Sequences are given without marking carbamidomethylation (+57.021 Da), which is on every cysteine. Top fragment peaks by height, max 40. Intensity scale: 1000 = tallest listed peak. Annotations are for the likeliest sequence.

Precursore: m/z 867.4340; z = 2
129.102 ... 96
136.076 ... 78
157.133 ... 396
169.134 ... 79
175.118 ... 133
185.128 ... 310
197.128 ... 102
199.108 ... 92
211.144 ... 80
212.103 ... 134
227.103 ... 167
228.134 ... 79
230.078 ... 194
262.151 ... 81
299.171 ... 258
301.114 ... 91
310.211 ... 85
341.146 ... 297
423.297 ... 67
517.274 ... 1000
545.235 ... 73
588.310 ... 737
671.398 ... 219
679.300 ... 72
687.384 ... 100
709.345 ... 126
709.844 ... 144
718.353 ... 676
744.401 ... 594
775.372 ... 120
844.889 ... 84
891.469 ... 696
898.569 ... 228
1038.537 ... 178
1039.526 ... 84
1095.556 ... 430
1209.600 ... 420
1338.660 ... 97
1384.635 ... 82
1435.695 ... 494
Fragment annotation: [(175.118, "y1"), (262.151, "y2"), (517.274, "y5"), (588.310, "y6"), (687.384, "y7"), (744.401, "y8"), (891.469, "y9"), (1038.537, "y10"), (1095.556, "y11"), (1209.600, "y12"), (1435.695, "y14"), (718.353, "y14++"), (775.372, "y15++"), (185.128, "b2"), (299.171, "b3"), (709.345, "y14-H2O++"), (709.844, "y14-NH3++"), (679.300, "b7-NH3"), (157.133, "a2"), (199.108, "internal PE-CO"), (212.103, "internal NP"), (227.103, "internal PE"), (228.134, "internal IN"), (301.114, "internal ENG"), (341.146, "internal NPE"), (545.235, "internal PENGF")]
Proposed peptides: {"AINPENGFFGVAPGTSR": "near certain"}
Mods: none | Molecular formula: C77H116N22O24 | Mass error: +0.1 ppm | Intensity explained: 83% | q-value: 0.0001 | From protein: Phosphoenolpyruvate carboxykinase [GTP] (PSYICH_LOCUS2945, A0A9P0G9B7) | Protein positions: 350-366 | Taxon: Psylliodes chrysocephalus | Measured neutral mass: 1732.853 Da

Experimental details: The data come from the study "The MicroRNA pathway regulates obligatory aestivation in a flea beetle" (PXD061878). Material from Psylliodes chrysocephalus was analysed. Whole bodies of four females pooled, urea/thiourea extraction, chloroform/methanol precipitation, trypsin digestion in RapiGest, C18 StageTip cleanup; nano-LC reversed phase on Q Exactive HF, data-dependent top-10 HCD, label-free quantification in MaxQuant. Conditions of this sample: material: whole body, adult females (pool of 4). Digestion was done with trypsin. For these spectra the fragmentation method was HCD.